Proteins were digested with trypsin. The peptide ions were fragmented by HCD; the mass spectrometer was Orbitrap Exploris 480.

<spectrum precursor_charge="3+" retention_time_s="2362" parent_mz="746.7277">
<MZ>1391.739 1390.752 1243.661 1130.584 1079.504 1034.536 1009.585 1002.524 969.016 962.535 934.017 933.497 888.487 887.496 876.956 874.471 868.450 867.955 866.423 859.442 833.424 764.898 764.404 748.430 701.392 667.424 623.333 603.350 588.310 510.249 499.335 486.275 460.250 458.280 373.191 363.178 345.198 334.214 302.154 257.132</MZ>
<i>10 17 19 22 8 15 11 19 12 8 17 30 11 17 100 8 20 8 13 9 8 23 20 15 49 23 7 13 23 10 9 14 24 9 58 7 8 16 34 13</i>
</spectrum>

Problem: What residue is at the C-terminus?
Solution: Arginine (R)

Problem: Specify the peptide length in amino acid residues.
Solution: Its length is 20 residues.

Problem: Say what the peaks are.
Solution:
- b3, 302.154
- a4, 345.198
- int PQH, 363.178
- b4, 373.191
- a5, 458.280
- y4, 460.250
- b5, 486.275
- int PQHF, 510.249
- y5, 588.310
- int PQHFL, 623.333
- y6, 701.392
- y13^2, 764.404
- y13^2 isotope, 764.898
- y15-H2O^2, 867.955
- y15-NH3^2, 868.450
- y15^2, 876.956
- y8, 887.496
- y16^2, 933.497
- y17^2, 969.016
- y9, 1002.524
- y18^2, 1034.536
- y10, 1130.584
- y11, 1243.661

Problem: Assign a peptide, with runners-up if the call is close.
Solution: GLMAIPQHFLQDSVLQGLDR
Assignment confidence: confident, 99%

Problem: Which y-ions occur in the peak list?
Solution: y4, y5, y6, y8, y9, y10, y11, y13, y15, y16, y17 and y18.

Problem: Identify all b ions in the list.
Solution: b3, b4 and b5.